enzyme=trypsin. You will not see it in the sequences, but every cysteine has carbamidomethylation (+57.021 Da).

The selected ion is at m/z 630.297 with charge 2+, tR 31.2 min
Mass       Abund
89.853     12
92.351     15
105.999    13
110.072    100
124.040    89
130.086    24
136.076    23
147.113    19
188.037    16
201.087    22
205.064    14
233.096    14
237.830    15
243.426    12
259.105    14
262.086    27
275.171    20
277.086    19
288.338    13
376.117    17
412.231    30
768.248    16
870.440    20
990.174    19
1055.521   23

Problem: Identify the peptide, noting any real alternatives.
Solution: GM[+15.9949]GGAMDLVHGAK
Reliability: secure

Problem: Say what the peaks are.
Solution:
* 110.072 = H immonium
* 130.086 = y1-NH3
* 147.113 = y1
* 205.064 = b2
* 262.086 = b3
* 275.171 = y3
* 412.231 = y4
* 870.440 = y8
* 1055.521 = y11